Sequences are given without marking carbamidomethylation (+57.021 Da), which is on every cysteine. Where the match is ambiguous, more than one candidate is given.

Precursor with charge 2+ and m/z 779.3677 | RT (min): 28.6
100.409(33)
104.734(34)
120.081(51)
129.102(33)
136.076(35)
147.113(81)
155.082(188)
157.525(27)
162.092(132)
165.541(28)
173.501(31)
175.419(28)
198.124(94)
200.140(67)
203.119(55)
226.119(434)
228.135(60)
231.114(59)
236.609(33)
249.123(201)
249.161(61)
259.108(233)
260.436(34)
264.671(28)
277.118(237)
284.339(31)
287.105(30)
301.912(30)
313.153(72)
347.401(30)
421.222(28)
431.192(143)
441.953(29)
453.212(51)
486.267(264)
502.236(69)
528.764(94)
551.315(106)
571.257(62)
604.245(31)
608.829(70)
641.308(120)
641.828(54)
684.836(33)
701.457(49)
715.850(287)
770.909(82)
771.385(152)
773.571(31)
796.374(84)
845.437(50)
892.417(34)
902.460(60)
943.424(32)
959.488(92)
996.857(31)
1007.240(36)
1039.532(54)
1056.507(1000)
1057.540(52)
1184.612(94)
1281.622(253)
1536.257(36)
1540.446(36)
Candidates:
- (+42.01)-FSPGAPGGSGSQPNQK	0.90
Modified residues: acetylation on the N-terminus
Chemical formula: C66H100N20O24
Monoisotopic mass: 1556.7219 Da
Bond coverage: 6 of 15
Taxon: Homo sapiens
Neutral mass: 1556.721 Da
Residues the ladder does not order: P3-G4, P6-Q12, P13-Q15
Identified fragments: 120.08 -> immonium F, 129.10 -> y1-H2O, 147.11 -> y1, 155.08 -> int PG, 162.09 -> a1, 198.12 -> int QP-CO, 226.12 -> int QP, 249.12 -> a2, 259.11 -> b2-H2O, 277.12 -> b2, 313.15 -> int SQP, 431.19 -> b4, 486.27 -> y4, 502.24 -> b5, 528.76 -> y11^2, 641.31 -> y14^2, 684.84 -> y15^2, 1056.51 -> y11, 1281.62 -> y14

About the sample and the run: Sample species: Homo sapiens. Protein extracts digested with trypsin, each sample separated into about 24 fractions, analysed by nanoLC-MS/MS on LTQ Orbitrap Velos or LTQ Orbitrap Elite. The sample was digested using trypsin. Fragment ions were generated by HCD.